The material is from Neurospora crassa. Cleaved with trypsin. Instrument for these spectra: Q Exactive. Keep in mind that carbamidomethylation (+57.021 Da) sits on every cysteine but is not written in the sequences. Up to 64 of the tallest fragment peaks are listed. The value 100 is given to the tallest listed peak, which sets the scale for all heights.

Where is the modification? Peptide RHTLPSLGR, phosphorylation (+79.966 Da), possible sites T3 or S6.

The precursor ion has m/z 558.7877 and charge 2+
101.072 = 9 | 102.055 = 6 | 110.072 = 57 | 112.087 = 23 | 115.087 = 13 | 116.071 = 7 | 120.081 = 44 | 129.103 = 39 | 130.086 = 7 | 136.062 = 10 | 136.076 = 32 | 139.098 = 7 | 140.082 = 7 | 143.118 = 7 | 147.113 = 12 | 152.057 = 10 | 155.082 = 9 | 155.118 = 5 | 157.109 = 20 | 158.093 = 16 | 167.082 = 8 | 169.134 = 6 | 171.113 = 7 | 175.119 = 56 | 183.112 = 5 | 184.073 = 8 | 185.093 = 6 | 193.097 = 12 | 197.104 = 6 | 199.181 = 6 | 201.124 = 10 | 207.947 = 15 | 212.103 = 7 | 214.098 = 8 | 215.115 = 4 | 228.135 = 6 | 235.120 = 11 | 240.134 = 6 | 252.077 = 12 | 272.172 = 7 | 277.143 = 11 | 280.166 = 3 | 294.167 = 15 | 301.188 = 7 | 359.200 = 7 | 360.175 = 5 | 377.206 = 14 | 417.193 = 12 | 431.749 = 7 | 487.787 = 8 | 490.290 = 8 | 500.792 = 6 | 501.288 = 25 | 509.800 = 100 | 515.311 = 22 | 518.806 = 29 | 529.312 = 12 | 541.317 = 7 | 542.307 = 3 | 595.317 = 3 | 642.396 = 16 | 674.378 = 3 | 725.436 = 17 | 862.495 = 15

T3 is the modified position, so the peptide reads RHT(ph)LPSLGR. The ion evidence from y5 at 529.312 and y6 at 642.396 matches a modified T3 and not a modification on S6.

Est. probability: 99%
Ions assigned:
| m/z | ion |
|---|---|
| 110.072 | imm. H |
| 112.087 | imm. R-NH3 |
| 157.109 | y1-H2O |
| 158.093 | y1-NH3 |
| 175.119 | y1 |
| 215.115 | y2-NH3 |
| 277.143 | b2-NH3 |
| 294.167 | b2 |
| 377.206 | b3-H3PO4 |
| 431.749 | y8-H3PO4²⁺ |
| 490.290 | b4-H3PO4 |
| 509.800 | precursor-H3PO4²⁺ |
| 529.312 | y5 |
| 642.396 | y6 |
| 674.378 | b6-H3PO4 |
| 725.436 | y7-H3PO4 |
| 862.495 | y8-H3PO4 |